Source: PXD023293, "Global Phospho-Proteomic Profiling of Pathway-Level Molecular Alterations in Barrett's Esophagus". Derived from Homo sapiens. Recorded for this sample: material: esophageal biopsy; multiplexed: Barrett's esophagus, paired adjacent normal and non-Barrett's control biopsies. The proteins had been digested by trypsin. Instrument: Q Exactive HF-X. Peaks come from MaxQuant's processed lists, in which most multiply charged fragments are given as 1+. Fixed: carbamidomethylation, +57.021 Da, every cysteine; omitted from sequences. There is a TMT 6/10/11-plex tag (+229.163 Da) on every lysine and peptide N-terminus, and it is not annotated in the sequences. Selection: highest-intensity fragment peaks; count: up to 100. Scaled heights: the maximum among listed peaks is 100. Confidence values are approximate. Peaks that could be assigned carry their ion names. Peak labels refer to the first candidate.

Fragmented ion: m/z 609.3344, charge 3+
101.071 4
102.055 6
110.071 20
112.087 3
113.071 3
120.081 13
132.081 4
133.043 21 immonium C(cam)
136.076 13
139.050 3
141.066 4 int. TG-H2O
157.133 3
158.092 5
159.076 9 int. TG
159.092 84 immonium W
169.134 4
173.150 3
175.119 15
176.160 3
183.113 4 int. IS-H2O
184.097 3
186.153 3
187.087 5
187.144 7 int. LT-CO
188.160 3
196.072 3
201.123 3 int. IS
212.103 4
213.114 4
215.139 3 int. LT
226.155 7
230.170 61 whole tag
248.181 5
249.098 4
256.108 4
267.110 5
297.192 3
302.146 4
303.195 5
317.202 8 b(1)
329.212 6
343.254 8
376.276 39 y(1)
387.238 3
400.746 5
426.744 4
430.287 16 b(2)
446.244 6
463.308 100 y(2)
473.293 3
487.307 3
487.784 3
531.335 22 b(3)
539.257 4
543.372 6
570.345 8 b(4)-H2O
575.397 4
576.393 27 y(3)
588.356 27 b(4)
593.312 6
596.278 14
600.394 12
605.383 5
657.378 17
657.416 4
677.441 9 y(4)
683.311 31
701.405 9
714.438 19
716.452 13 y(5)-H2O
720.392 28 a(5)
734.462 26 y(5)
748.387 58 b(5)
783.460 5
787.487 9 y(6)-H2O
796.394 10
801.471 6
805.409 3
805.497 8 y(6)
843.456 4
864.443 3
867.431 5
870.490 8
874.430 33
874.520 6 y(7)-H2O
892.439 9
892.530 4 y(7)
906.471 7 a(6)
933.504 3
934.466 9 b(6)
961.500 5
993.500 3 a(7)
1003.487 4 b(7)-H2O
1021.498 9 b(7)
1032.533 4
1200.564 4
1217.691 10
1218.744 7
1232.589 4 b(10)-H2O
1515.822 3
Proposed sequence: SLTGCWSAGTISK, high
Molecular formula: C74[13C]8H134N18[15N]2O24S
Theoretical neutral mass: 1824.9810 Da
Explained intensity: 58%
Bond coverage: 12 of 12
Protein: Keratin, type II cytoskeletal 80 (KRT80, Q6KB66)
Taxon: Homo sapiens
Order not fixed by the main ion series: none